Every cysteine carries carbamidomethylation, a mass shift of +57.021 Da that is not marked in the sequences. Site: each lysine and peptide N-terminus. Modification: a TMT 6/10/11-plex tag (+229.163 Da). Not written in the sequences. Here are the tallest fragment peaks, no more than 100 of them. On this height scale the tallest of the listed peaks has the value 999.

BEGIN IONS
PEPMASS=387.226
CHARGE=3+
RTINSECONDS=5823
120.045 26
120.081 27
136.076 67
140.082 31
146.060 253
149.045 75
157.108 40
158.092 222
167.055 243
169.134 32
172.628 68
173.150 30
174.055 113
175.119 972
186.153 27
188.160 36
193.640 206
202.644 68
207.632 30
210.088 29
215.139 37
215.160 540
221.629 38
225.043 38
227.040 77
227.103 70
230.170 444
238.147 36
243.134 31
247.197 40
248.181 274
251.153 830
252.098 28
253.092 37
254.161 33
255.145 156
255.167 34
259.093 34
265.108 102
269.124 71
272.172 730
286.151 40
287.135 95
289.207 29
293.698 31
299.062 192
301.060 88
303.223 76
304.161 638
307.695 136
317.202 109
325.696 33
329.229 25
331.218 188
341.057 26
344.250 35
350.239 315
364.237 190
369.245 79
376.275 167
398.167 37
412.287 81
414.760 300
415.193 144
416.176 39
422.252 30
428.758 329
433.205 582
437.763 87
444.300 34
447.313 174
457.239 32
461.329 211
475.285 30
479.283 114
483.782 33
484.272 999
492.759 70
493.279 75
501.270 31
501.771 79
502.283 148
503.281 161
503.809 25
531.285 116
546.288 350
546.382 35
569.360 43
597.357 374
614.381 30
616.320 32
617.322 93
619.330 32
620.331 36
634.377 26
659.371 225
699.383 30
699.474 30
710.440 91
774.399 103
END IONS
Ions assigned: y1-H2O 157.108 | y1-NH3 158.092 | y1 175.119 | b1^2 193.640 | internal LE-CO 215.139 | tag ion 230.170 | internal LE 243.134 | b2^2 251.153 | internal EE 259.093 | y2-H2O 286.151 | y2-NH3 287.135 | y2 304.161 | b3^2 307.695 | b4^2 364.237 | y3-H2O 415.193 | y3-NH3 416.176 | b5^2 428.758 | y3 433.205 | b2-NH3 484.272 | b6^2 493.279 | y4 546.288 | b3-NH3 597.357 | b3 614.381 | y5 659.371 | b4-NH3 710.440 | y6 774.399
Ranking:
- RDLLEER (confidence 99%)
Explained intensity: 51%
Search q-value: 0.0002
Protein: FERM, ARHGEF and pleckstrin domain-containing protein 2 (FARP2, O94887)
Location: 146-152

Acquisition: The sample comes from Homo sapiens. The sample: material: lung tissue; clinical group: never-smoker lung adenocarcinoma without EGFR or ALK alteration; extract: tryptic peptides, high-pH reversed-phase fraction, global proteome; fraction: 24. The digestion used trypsin. The mass spectrometer used was Q Exactive, with HCD as the fragmentation method.